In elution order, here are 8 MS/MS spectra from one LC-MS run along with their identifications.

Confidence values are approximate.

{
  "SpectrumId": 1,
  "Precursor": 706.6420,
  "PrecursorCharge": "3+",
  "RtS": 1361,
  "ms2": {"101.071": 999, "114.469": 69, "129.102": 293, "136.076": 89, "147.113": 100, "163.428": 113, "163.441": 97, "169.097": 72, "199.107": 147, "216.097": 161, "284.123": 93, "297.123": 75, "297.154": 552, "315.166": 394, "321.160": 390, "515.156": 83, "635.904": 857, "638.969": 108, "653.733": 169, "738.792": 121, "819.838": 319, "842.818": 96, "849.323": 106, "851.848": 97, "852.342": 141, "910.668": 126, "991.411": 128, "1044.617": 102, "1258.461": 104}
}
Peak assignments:
- imm Q, 101.07
- y1-H2O, 129.10
- y1, 147.11
- b2-H2O, 169.10
- int(PEG), 284.12
- b3-H2O, 297.15
- b3, 315.17
- y2, 321.16
- y13 2+, 738.79
- y15 2+, 851.85
- y15 2+ 13C, 852.34
- y8, 991.41
Peptide: VSQVPEGPESDHSNM[+15.9949]GQC[+71.0371]K at M+2, probability 0.85
Precursor neutral mass: 2116.904 Da (M+2 peak)

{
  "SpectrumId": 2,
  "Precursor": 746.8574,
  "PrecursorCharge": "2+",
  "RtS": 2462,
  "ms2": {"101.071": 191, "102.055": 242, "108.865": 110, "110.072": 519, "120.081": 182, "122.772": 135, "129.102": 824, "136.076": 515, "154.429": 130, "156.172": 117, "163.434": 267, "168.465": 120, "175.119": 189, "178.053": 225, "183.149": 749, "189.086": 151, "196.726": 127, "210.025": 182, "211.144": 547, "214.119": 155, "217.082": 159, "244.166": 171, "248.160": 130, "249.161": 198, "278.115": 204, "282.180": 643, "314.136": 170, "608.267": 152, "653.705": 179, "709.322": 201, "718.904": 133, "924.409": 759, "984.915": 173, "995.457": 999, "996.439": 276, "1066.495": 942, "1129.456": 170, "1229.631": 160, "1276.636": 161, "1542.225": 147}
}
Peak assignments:
- imm E, 102.06
- imm F, 120.08
- y1, 175.12
- a2, 189.09
- b2, 217.08
- int(PLA), 282.18
- b3, 314.14
- y6, 709.32
- y8, 924.41
- y9, 995.46
- y10, 1066.50
- y12, 1276.64
Peptide: SEPLAATNTGDFNR, probability 0.99
Molecular formula: C62H97N19O24
Calculated mass: 1491.6954 Da
Mass error: +3.3 ppm
Cleavages seen: 7 of 13
Precursor neutral mass: 1491.700 Da

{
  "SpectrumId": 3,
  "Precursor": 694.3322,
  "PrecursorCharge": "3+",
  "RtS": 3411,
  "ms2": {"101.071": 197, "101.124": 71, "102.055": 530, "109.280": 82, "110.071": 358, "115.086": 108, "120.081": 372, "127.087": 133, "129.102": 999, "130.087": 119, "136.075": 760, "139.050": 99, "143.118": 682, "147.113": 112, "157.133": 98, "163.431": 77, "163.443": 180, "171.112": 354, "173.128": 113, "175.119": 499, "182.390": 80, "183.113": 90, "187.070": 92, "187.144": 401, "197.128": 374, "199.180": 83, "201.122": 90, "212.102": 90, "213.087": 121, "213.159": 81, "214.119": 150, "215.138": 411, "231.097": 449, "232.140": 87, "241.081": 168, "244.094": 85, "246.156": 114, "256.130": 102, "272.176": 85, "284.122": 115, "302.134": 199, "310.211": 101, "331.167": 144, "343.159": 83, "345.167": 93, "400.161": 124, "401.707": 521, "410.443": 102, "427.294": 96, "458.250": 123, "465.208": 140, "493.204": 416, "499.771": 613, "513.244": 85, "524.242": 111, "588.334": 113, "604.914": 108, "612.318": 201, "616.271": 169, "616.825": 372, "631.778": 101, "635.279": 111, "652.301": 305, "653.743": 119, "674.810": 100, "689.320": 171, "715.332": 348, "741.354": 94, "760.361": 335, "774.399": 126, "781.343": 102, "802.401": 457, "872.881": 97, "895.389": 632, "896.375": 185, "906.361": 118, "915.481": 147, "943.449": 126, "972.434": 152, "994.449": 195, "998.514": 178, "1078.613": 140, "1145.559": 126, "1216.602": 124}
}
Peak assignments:
- imm Q, 101.07
- imm E, 102.06
- imm Y, 136.08
- y1, 175.12
- y2, 232.14
- b3, 400.16
- b4, 513.24
- y4, 524.24
- b5, 612.32
- y5-NH3, 635.28
- y5, 652.30
- b6, 741.35
- y6, 781.34
- y7, 895.39
- b9, 972.43
- y8, 994.45
Peptide: C[+71.0371]PQLVESSGLVNEQYEGR at M+2, probability 0.90
Precursor neutral mass: 2079.975 Da (M+2 peak)

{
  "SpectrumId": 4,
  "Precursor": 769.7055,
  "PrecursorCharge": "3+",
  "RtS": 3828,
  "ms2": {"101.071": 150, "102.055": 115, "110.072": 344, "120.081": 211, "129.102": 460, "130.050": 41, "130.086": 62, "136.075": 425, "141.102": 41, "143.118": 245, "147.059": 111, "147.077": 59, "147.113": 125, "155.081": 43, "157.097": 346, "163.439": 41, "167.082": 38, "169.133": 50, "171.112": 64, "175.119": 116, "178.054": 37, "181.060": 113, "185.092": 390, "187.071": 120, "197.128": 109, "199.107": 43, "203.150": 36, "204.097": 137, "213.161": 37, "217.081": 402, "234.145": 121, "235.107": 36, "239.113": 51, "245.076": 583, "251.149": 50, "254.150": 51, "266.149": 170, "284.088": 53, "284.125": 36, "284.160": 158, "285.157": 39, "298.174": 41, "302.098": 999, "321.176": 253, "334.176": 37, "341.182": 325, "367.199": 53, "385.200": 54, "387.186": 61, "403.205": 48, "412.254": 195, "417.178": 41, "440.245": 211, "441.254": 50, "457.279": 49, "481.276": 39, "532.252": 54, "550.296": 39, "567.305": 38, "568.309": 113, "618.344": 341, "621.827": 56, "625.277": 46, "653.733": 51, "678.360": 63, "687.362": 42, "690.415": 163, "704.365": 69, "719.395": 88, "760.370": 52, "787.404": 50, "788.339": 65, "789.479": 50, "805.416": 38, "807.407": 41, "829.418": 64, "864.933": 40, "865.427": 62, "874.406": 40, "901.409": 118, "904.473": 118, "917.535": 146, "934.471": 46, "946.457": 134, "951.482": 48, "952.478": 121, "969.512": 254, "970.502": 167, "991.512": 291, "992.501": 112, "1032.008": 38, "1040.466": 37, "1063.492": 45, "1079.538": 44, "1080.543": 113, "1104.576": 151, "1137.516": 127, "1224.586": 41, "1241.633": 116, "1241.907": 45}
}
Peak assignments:
- imm Q, 101.07
- imm E, 102.06
- imm H, 110.07
- y1-H2O, 129.10
- y1-NH3, 130.09
- imm Y, 136.08
- y1, 147.11
- a2, 217.08
- y2, 234.15
- b2, 245.08
- b3-H2O, 284.09
- int(PSI), 298.17
- b3, 302.10
- y3, 321.18
- int(GIY), 334.18
- int(C[+71.0371]EL), 417.18
- y6, 618.34
- y7, 719.40
- y15 2+, 829.42
- y16 2+, 864.93
- y16 2+ 13C, 865.43
- y9, 904.47
- y17 2+, 946.46
- y10, 991.51
- y11, 1104.58
Peptide: DEGIYAC[+71.0371]ELHLSGQTPSISSK at M+1, probability 0.90
Precursor neutral mass: 2306.095 Da (M+1 peak)

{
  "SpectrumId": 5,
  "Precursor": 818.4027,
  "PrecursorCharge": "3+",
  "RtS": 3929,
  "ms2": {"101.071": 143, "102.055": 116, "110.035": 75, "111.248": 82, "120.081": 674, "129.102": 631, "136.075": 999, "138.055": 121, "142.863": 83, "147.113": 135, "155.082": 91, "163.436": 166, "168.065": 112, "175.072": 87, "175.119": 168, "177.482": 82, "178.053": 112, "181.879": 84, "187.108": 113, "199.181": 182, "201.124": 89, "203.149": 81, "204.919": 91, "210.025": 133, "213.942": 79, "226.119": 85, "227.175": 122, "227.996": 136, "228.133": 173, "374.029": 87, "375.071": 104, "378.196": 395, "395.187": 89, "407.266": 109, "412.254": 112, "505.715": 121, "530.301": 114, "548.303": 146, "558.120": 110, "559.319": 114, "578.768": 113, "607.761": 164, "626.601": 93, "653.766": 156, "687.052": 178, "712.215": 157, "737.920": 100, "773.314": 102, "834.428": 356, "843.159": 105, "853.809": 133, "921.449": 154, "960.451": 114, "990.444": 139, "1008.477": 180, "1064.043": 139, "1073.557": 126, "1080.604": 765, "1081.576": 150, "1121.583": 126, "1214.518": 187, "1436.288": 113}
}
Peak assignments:
- imm Q, 101.07
- imm E, 102.06
- y1-H2O, 129.10
- imm Y, 136.08
- y1, 147.11
- y4, 378.20
- y6-H2O, 530.30
- y6, 548.30
- b11-H2O 2+, 607.76
- b6, 773.31
- y9, 834.43
- y10, 921.45
- y11, 1008.48
- y12, 1121.58
- b11-H2O, 1214.52
Peptide: YEHDDIVSSVSVLSSGTQAVSGSK at M+1, probability 0.90
Molecular formula: C103H166N28O41
Calculated mass: 2451.1765 Da
Cleavages seen: 8 of 23
Precursor neutral mass: 2452.186 Da (M+1 peak)

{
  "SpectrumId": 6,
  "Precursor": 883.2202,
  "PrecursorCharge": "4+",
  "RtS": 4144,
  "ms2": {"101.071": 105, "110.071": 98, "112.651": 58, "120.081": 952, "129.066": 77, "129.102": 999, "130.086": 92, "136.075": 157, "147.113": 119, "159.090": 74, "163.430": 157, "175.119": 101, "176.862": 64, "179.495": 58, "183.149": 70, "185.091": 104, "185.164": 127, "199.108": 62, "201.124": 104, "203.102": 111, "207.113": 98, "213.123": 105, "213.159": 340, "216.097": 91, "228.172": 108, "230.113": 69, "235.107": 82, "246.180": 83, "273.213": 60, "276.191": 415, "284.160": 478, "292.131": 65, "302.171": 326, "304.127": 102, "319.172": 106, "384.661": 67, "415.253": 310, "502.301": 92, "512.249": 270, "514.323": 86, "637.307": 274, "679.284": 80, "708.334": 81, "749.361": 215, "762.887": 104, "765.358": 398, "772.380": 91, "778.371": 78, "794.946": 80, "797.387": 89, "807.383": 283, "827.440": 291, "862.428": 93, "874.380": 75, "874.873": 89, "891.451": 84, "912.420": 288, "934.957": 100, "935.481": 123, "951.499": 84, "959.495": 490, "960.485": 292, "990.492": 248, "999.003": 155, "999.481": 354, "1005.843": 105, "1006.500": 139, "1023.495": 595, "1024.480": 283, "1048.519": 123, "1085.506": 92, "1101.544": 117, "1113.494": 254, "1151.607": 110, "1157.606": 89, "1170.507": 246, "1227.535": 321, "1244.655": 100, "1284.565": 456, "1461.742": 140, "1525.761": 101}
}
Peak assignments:
- imm Q, 101.07
- imm F, 120.08
- imm Y, 136.08
- y1, 175.12
- b2-H2O, 185.09
- b2, 203.10
- b3-H2O, 284.16
- b3, 302.17
- b4, 415.25
- int(KPIY), 502.30
- y8 2+, 512.25
- b5, 514.32
- y12 2+, 762.89
- y6, 797.39
- y8-CH4SO, 959.50
- y16-NH3 2+, 990.49
- y16 2+, 999.00
- y8, 1023.50
- y9, 1151.61
- y19 2+, 1157.61
- b22-NH3 2+, 1244.66
Peptide: TTVLVKNEESLAFVQTDKPIYKPEQTVM[Oxidation]FR at M+2, probability 0.85
Molecular formula: C159H255N39O49S
Calculated mass: 3526.8382 Da
Cleavages seen: 11 of 29
Precursor neutral mass: 3528.852 Da (M+2 peak)

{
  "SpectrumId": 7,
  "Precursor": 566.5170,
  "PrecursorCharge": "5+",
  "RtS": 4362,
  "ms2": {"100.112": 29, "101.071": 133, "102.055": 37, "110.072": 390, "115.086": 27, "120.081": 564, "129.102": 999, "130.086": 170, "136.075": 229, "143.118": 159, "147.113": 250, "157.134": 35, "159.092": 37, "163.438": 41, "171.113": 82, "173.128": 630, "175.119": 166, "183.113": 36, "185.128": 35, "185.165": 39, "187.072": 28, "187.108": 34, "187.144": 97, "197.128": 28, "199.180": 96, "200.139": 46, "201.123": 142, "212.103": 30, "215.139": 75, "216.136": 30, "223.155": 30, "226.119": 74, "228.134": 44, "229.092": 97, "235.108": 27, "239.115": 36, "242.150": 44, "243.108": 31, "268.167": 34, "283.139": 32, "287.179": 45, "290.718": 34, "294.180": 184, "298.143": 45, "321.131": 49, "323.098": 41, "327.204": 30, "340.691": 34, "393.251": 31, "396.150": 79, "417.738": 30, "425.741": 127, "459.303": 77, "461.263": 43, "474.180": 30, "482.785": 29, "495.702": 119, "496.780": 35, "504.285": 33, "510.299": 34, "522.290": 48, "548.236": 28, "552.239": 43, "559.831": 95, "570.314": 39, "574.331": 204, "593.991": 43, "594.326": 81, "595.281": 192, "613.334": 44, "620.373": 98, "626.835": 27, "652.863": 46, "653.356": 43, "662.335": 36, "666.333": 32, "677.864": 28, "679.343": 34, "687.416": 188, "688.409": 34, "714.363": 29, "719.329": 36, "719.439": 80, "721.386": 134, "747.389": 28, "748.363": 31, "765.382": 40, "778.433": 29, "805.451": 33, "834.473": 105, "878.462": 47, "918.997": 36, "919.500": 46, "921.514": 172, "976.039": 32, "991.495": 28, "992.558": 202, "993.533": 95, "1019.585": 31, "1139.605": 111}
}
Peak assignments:
- imm Q, 101.07
- imm E, 102.06
- imm H, 110.07
- imm F, 120.08
- y1-H2O, 129.10
- y1-NH3, 130.09
- y1, 147.11
- b2-NH3, 183.11
- y3 2+, 197.13
- b2, 200.14
- int(LGP), 268.17
- int(GPQ), 283.14
- y2, 294.18
- b5 2+, 298.14
- int(VNI), 327.20
- y3, 393.25
- int(EEH), 396.15
- y9 2+, 510.30
- y10 2+, 559.83
- y16 3+, 593.99
- y16 3+ 13C, 594.33
- b5, 595.28
- y5, 620.37
- y12 2+, 652.86
- y6, 719.44
- y13 2+, 721.39
- b7-H2O, 747.39
- b7-NH3, 748.36
- b7, 765.38
- b8, 878.46
- y17 2+, 919.00
- y25 3+, 919.50
- y9, 1019.59
Peptide: AKEEHLGILGPQLHADVGDKVNIVFK at M+1, probability 0.95
Molecular formula: C128H207N35O37
Calculated mass: 2826.5392 Da
Cleavages seen: 16 of 25
Precursor neutral mass: 2827.549 Da (M+1 peak)

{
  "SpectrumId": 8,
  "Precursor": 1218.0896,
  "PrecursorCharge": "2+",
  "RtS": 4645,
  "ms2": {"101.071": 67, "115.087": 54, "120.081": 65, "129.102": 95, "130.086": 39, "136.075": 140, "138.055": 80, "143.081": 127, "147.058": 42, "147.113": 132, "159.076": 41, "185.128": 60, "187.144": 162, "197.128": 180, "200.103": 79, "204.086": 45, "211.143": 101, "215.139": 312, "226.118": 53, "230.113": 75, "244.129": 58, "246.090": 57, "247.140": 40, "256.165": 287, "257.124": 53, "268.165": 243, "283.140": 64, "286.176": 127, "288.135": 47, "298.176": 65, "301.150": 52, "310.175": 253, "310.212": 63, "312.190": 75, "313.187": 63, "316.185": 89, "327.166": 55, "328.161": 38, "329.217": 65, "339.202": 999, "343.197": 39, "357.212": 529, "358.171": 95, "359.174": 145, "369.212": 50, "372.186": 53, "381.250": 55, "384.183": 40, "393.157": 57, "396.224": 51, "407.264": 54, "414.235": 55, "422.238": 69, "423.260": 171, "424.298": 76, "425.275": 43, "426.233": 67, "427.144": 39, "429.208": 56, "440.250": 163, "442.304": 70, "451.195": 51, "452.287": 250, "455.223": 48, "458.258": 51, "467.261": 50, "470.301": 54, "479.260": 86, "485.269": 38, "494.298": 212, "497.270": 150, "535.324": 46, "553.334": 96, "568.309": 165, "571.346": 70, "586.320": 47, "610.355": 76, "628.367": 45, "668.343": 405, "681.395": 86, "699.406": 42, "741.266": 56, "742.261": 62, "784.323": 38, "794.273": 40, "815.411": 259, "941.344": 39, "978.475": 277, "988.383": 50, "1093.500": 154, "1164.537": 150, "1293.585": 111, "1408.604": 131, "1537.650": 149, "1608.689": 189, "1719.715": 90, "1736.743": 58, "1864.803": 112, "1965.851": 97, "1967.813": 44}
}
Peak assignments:
- imm Q, 101.07
- a2, 115.09
- imm F, 120.08
- y1-H2O, 129.10
- y1-NH3, 130.09
- imm Y, 136.08
- b2, 143.08
- y1, 147.11
- int(TG), 159.08
- int(AL), 185.13
- int(LT-CO), 187.14
- int(LT-H2O), 197.13
- int(AQ), 200.10
- int(LT), 215.14
- int(TGA), 230.11
- int(C[+71.0371]A), 246.09
- b3, 256.17
- int(GAQ), 257.12
- int(ALT-H2O), 268.17
- int(ALT), 286.18
- int(TIT-H2O), 298.18
- y2, 310.18
- int(TIT), 316.19
- int(GAQA), 328.16
- a4, 329.22
- b4-H2O, 339.20
- int(ITGA), 343.20
- b4, 357.21
- int(TGAQ), 358.17
- int(C[+71.0371]AL), 359.17
- int(FC[+71.0371]A), 393.16
- y3, 423.26
- a5, 442.30
- b5-H2O, 452.29
- b5, 470.30
- y4, 494.30
- b6-H2O, 553.33
- b6, 571.35
- b7-H2O, 610.36
- b7, 628.37
- y5, 668.34
- b8-H2O, 681.40
- b8, 699.41
- y6, 815.41
- y7, 978.48
- y8, 1093.50
- y9, 1164.54
- y10, 1293.59
- y11, 1408.60
- y12, 1537.65
- y13, 1608.69
- y14-NH3, 1719.72
- y14, 1736.74
- y16, 1864.80
- y17, 1965.85
Peptide: AALTITGAQAEDEADYFC[+71.0371]ALYK, probability 0.90
Precursor neutral mass: 2434.165 Da

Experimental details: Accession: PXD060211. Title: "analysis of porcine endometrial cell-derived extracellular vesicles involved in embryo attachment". Sample: Sus scrofa domesticus. Recorded for this sample: strain: primary endometrial cells; material: extracellular vesicles from cell culture medium; medium: DMEM without fetal bovine serum. The peptides result from digestion with trypsin. Spectrometer: Q Exactive.